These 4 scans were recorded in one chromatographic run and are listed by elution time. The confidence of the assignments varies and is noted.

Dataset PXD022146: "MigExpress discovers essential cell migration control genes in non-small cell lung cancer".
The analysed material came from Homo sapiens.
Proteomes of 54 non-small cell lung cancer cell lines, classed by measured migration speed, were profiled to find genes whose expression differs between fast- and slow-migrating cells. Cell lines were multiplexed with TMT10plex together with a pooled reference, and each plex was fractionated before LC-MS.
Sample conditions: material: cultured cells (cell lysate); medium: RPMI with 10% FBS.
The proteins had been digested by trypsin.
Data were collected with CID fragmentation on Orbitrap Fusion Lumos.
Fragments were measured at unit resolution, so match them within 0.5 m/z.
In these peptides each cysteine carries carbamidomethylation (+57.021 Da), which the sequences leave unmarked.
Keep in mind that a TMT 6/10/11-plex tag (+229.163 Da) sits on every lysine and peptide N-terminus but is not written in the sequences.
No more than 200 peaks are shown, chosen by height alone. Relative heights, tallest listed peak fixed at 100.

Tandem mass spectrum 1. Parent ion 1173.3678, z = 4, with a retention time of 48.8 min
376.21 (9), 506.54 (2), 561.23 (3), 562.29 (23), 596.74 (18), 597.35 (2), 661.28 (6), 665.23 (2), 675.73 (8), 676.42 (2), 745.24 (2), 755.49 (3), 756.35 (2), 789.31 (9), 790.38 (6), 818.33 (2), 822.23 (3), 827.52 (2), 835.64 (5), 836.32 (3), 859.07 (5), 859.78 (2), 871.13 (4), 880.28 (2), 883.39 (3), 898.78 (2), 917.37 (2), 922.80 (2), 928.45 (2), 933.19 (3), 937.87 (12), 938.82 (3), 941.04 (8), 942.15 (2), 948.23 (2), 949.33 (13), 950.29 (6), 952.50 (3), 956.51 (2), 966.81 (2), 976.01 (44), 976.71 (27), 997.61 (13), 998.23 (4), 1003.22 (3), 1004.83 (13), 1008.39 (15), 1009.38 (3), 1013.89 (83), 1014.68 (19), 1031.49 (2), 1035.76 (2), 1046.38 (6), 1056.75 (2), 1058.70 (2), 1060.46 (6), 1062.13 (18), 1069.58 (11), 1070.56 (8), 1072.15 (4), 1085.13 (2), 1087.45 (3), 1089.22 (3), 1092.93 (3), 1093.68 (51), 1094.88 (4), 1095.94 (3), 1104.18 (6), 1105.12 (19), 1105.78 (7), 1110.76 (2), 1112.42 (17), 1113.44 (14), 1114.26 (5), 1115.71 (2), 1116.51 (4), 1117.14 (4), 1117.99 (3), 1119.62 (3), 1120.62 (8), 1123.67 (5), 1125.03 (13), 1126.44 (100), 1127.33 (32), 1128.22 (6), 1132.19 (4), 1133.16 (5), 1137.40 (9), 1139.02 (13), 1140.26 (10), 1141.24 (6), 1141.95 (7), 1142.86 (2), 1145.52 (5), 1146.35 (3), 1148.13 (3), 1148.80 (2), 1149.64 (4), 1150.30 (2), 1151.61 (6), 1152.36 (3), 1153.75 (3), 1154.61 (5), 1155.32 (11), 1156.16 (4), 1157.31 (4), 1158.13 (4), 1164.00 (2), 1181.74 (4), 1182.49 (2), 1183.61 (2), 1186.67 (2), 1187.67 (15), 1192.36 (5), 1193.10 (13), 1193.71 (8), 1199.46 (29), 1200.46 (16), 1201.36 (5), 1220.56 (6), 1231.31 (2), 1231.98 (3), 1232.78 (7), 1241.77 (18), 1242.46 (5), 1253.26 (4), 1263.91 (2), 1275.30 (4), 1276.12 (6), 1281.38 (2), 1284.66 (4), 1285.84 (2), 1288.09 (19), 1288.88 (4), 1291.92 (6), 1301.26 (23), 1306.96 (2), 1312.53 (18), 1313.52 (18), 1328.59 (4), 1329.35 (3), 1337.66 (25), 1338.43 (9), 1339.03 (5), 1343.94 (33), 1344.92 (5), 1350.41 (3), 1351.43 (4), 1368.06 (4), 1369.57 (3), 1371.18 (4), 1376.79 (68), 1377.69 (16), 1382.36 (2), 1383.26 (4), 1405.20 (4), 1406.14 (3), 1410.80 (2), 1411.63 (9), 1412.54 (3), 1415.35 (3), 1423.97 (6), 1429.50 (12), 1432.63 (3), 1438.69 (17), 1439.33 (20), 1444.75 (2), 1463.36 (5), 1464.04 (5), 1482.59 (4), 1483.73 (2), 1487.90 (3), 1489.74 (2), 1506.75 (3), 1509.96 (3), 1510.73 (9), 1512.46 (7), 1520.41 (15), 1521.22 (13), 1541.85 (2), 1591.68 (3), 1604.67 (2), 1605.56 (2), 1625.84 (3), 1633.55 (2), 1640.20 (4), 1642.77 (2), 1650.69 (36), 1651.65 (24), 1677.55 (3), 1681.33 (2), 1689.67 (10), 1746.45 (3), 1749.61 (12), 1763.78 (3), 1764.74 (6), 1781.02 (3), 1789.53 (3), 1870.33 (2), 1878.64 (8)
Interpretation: TQNFKDSACCPLLEQPNIVHDLPAAVLSYCQVWK isolated at M+1
Confidence: 0.95
Alternatives: -
PTMs: only the fixed ones
Intensity explained: 49%
Cleavages seen: 18 of 33
Protein: Proteasome assembly chaperone 1 (PSMG1, O95456)
Position in protein: 194-227
Taxon: Homo sapiens
Residues the ladder does not order: T1-D6, S7-L12, Q15-I18, P23-A25
Assigned peaks: 376.21 (y1), 562.29 (y2), 661.28 (y3), 789.31 (y4), 949.33 (y5), 1112.42 (y6), 1199.46 (y7), 1312.53 (y8), 1411.63 (y9), 1650.69 (y12), 1763.78 (y13), 596.74 (b6++), 941.04 (b12++), 997.61 (b13++), 1062.13 (b14++), 1288.09 (b18++), 1337.66 (b19++), 937.87 (b20+++), 976.01 (b21+++), 1520.41 (b22++), 1013.89 (b22+++), 1093.68 (b25+++), 1689.67 (b26++), 1343.94 (b31+++), 1376.79 (b32+++), 1438.69 (b33+++), 1126.44 (b15++ or b26+++), 1510.73 (b9 or y24++), 1749.61 (y28++ or b11-H2O), 790.38 (y4 M+1), 950.29 (y5 M+1), 1113.44 (y6 M+1), 1200.46 (y7 M+1), 1313.52 (y8 M+1), 1412.54 (y9 M+1), 1651.65 (y12 M+1)

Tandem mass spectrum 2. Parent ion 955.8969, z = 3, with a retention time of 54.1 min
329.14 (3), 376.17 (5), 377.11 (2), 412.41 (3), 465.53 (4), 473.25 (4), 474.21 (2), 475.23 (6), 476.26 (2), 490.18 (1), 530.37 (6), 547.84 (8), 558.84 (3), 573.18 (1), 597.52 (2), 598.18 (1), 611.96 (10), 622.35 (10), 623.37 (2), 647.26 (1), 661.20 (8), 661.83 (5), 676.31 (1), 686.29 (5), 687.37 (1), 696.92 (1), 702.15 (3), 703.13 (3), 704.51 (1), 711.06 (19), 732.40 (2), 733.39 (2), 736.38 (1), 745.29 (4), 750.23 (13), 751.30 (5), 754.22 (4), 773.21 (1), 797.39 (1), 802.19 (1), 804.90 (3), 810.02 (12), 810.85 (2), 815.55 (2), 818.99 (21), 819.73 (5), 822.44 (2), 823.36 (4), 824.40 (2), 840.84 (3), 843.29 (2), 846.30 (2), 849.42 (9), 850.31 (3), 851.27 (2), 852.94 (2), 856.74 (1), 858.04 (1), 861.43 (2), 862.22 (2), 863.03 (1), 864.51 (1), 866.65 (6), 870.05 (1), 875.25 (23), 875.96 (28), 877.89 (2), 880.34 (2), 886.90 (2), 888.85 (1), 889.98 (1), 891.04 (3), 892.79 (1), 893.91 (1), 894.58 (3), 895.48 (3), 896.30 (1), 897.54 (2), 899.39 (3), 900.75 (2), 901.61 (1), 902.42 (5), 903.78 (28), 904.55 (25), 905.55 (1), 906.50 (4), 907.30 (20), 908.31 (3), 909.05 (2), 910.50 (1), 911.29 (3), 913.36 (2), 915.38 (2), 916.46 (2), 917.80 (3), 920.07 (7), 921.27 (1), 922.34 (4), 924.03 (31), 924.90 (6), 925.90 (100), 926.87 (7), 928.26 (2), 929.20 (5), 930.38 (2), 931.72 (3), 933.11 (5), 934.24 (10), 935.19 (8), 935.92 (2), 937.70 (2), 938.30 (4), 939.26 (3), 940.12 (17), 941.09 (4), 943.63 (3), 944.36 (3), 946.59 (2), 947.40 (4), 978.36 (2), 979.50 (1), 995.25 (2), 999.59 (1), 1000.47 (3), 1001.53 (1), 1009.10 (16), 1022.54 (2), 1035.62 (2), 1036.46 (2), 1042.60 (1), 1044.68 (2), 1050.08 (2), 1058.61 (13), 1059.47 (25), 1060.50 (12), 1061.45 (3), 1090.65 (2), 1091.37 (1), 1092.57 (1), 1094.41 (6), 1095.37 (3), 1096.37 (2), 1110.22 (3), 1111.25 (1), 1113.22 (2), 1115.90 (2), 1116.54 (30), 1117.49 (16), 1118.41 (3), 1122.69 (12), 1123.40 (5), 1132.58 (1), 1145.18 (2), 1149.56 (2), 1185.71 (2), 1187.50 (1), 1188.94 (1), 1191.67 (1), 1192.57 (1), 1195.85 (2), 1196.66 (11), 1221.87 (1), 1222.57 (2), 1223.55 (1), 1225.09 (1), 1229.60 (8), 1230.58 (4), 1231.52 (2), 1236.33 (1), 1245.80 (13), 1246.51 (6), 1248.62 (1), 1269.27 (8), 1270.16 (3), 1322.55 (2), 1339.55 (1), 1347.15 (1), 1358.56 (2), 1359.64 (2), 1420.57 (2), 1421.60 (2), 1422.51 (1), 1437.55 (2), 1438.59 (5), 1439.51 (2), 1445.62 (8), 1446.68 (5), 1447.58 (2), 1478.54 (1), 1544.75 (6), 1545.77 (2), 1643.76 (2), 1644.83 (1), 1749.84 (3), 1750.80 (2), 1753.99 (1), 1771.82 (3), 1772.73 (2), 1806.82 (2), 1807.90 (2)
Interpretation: VPFIHVGN(+0.98)QVVSELGPIVQFVK
Confidence: 0.90
Alternatives: -
PTMs: deamidation on N8
Intensity explained: 43%
Cleavages seen: 17 of 21
Protein: Metaxin-2 (MTX2, O75431)
Position in protein: 72-93
Taxon: Homo sapiens
Residues the ladder does not order: P2-I4, G7-N8, P16-I17
Assigned peaks: 376.17 (y1), 475.23 (y2), 622.35 (y3), 750.23 (y4), 849.42 (y5), 1059.47 (y7), 1116.54 (y8), 1229.60 (y9), 1358.56 (y10), 1445.62 (y11), 1544.75 (y12), 1643.76 (y13), 1771.82 (y14), 1269.27 (y21++), 329.14 (b1), 686.29 (b4), 823.36 (b5), 922.34 (b6), 1094.41 (b8), 547.84 (b8++), 611.96 (b9++), 661.20 (b10++), 711.06 (b11++), 818.99 (b13++), 1749.84 (b14), 875.96 (b14++), 1806.82 (b15), 903.78 (b15++), 1009.10 (b17++), 1058.61 (b18++), 1122.69 (b19++), 1196.66 (b20++), 1245.80 (b21++), 810.02 (b13-H2O++), 476.26 (y2 M+1), 623.37 (y3 M+1), 687.37 (b4 M+1), 751.30 (y4 M+1), 824.40 (b5 M+1), 850.31 (y5 M+1), 1060.50 (y7 M+1), 1095.37 (b8 M+1), 1117.49 (y8 M+1), 1230.58 (y9 M+1), 1359.64 (y10 M+1), 1446.68 (y11 M+1), 1545.77 (y12 M+1), 1644.83 (y13 M+1), 1750.80 (b14 M+1), 1772.73 (y14 M+1), 1807.90 (b15 M+1)

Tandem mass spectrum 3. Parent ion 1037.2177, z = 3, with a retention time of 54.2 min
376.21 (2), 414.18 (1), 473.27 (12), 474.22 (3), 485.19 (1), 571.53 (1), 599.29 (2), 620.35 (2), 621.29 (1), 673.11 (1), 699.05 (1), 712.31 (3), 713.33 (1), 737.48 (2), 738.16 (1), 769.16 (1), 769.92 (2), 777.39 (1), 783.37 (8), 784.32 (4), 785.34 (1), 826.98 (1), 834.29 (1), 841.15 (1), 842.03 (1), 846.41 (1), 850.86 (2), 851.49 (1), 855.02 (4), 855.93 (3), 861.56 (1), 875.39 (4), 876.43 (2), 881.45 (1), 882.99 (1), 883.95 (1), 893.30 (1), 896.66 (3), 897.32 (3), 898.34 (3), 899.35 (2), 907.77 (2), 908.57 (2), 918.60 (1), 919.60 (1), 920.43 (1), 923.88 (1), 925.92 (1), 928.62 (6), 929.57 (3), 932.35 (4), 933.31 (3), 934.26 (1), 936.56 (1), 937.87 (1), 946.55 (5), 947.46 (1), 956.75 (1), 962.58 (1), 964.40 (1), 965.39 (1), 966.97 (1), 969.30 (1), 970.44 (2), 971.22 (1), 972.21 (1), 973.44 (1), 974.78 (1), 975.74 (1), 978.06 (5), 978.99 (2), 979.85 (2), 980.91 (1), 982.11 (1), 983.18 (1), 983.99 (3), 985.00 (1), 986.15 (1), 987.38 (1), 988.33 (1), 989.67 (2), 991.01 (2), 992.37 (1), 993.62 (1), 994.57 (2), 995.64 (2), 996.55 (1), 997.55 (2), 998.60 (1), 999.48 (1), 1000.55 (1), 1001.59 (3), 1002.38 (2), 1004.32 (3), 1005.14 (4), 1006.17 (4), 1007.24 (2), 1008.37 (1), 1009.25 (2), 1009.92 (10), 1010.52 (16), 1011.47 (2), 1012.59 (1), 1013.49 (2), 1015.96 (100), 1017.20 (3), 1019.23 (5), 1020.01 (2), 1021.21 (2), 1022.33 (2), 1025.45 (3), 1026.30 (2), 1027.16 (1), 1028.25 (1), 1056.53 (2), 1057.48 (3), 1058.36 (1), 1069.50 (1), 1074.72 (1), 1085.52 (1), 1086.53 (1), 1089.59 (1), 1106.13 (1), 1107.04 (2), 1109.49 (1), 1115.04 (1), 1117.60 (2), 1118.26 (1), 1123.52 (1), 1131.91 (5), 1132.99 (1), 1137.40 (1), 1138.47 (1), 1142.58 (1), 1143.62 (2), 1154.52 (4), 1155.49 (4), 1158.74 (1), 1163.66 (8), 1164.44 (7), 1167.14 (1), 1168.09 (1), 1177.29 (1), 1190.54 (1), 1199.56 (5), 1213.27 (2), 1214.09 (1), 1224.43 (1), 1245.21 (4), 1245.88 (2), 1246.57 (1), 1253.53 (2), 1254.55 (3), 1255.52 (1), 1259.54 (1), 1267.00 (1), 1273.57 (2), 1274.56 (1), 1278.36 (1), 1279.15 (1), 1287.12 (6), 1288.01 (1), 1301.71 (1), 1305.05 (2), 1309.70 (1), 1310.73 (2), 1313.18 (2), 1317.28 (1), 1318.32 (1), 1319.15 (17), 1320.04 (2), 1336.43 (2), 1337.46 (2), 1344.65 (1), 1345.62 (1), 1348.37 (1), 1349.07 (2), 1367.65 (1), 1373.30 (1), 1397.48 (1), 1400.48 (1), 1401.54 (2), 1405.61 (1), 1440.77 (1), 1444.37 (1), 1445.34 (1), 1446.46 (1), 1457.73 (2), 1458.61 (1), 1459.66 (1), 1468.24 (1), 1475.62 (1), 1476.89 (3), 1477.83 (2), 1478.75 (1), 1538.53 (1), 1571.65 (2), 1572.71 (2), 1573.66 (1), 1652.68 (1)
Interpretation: AIANLYGPLMALNHM(+15.99)VQ(+0.98)QDYFPK
Confidence: 0.65
Alternatives: AIANLYGPLMALNHM(+15.99)VQQ(+0.98)DYFPK (0.20)
These differ only in where the modification sits.
Protein: Ran GTPase-activating protein 1 (RANGAP1, P46060)
Position in protein: 531-553
Taxon: Homo sapiens
Assigned peaks (first sequence): 473.27 (y2), 620.35 (y3), 783.37 (y4), 898.34 (y5), 1155.49 (y7), 1254.55 (y8), 1401.54 (y9), 769.92 (y10++), 1199.56 (y18++), 712.31 (b5), 875.39 (b6), 932.35 (b7), 1273.57 (b10), 1457.73 (b12), 855.02 (b14++), 928.62 (b15++), 978.06 (b16++), 1319.15 (b21++), 474.22 (y2 M+1), 621.29 (y3 M+1), 713.33 (b5 M+1), 784.32 (y4 M+1), 876.43 (b6 M+1), 933.31 (b7 M+1), 1255.52 (y8 M+1), 1274.56 (b10 M+1), 1458.61 (b12 M+1)

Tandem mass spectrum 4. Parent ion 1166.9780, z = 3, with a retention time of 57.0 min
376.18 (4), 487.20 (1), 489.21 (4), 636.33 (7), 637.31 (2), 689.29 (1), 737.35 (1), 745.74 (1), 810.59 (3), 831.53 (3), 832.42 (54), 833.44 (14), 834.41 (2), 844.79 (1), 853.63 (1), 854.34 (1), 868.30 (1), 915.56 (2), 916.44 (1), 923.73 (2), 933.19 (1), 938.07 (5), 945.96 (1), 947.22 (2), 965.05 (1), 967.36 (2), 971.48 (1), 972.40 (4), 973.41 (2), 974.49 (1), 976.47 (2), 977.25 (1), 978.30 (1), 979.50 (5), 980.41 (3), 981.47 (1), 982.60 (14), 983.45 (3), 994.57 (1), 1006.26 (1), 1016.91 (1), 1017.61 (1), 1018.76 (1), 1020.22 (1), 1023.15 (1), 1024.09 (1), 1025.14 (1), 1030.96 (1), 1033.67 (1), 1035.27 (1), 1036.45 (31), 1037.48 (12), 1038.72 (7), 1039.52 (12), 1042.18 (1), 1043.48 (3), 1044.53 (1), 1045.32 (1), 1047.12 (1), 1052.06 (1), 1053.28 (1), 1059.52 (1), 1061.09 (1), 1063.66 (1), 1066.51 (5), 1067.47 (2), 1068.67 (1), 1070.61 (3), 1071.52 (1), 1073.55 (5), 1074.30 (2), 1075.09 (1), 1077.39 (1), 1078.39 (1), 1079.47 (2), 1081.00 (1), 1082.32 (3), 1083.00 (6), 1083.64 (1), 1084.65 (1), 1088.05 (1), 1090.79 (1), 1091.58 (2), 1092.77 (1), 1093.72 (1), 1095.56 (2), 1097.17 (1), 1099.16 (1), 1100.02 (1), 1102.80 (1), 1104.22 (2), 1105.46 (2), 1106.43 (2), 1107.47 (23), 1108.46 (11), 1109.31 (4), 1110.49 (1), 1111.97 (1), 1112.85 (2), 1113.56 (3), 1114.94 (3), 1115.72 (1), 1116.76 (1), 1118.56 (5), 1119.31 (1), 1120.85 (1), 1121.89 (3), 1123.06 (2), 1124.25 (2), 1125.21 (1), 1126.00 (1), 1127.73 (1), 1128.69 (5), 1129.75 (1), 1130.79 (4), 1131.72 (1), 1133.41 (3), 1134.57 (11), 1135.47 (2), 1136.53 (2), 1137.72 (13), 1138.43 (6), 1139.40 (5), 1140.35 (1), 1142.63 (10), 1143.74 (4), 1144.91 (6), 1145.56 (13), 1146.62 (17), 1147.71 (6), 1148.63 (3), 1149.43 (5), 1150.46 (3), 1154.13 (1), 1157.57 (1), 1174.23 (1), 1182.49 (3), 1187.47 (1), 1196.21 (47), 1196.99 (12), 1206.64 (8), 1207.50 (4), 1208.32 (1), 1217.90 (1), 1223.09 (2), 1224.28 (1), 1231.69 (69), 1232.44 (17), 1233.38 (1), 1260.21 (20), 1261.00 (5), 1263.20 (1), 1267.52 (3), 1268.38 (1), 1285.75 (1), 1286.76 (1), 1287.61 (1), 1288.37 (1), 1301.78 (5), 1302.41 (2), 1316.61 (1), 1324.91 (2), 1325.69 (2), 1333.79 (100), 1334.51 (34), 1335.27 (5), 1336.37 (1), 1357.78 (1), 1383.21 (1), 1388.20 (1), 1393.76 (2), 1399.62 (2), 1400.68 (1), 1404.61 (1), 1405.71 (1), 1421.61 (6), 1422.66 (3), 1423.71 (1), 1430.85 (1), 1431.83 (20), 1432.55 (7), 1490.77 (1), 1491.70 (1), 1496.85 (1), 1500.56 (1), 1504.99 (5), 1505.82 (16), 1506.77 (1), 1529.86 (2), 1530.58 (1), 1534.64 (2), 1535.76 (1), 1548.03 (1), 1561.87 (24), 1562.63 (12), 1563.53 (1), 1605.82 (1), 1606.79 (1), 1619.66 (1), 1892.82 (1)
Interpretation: QEPFHVVTPLLESWALSQVAGM(+15.99)PVFLK isolated at M+1
Confidence: 0.85
Alternatives: another sequence or form (0.15)
PTMs: oxidation on M22
Intensity explained: 60%
Cleavages seen: 13 of 26
Protein: Serine dehydratase-like (SDSL, Q96GA7)
Position in protein: 11-37
Taxon: Homo sapiens
Residues the ladder does not order: Q1-V6, T8-A15, P23-V24
Assigned peaks: 376.18 (y1), 489.21 (y2), 636.33 (y3), 832.42 (y5), 979.50 (y6), 1036.45 (y7), 1107.47 (y8), 1206.64 (y9), 1334.51 (y10), 1421.61 (y11), 967.36 (b6), 1066.51 (b7), 982.60 (b15++), 1039.52 (b16++), 1146.62 (b18++), 1196.21 (b19++), 1231.69 (b20++), 1260.21 (b21++), 1333.79 (b22++), 1431.83 (b24++), 1149.43 (b8-H2O), 1073.55 (b17-H2O++), 1137.72 (b18-H2O++), 1561.87 (b26++ or y26-H2O++), 637.31 (y3 M+1), 833.44 (y5 M+1), 980.41 (y6 M+1), 1037.48 (y7 M+1), 1067.47 (b7 M+1), 1108.46 (y8 M+1)